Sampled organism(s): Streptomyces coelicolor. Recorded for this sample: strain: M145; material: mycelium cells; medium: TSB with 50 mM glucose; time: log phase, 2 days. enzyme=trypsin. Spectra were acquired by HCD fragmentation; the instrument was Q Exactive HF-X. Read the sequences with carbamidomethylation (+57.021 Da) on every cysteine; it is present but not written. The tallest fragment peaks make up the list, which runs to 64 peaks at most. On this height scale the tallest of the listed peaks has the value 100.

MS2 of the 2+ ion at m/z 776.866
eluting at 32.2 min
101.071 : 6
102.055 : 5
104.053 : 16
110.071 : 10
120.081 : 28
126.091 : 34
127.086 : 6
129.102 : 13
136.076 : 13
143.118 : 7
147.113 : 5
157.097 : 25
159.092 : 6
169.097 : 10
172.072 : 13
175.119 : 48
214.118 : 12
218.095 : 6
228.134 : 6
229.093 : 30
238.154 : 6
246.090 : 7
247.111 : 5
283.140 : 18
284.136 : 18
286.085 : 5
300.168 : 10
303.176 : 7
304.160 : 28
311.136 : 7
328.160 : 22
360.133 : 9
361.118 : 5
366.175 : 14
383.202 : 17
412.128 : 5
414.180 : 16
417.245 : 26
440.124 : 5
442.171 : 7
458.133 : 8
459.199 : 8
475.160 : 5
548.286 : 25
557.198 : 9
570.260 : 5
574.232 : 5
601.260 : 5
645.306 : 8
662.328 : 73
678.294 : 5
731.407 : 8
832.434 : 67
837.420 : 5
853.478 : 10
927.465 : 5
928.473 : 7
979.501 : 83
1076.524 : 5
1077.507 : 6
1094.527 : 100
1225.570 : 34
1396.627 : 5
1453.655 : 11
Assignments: y1 at 175.119, y2 at 304.160, y3 at 417.245, y4 at 548.286, y5 at 662.328, y6 at 832.434, y7 at 979.501, y8 at 1094.527, y9 at 1225.570, y11 at 1396.627, y12 at 1453.655, b2 at 157.097, b3 at 214.118, b4 at 328.160, b5 at 459.199, b6 at 574.232, y5-NH3 at 645.306, y8-H2O at 1076.524, y8-NH3 at 1077.507, b4-NH3 at 311.136, b5-NH3 at 442.171, b6-NH3 at 557.198, a2 at 129.102, a4 at 300.168, GN internal at 172.072, NM-CO internal at 218.095, GGN internal at 229.093, NM internal at 246.090, GGNM internal at 360.133, NMD internal at 361.118, imm. E at 102.055, imm. M at 104.053, imm. F at 120.081, imm. K(ac)-NH3 at 126.091, imm. K(ac) at 143.118
Top hit: VGGNMDFK[+42.0106]NMLER
Confidence in the match: 99%
Elemental formula: C65H105N19O21S2
Share of listed intensity explained: 77%
Backbone bonds with an ion: 12 of 12
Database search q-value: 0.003
Protein: Myo-inositol-1-phosphate synthase GAPDH-like domain-containing protein (SCO3899, Q9X8T5)
Position in protein: 218-230
Protein's organism: Streptomyces coelicolor
Termini: one end was not made by the enzyme
Residues the ladder does not order: none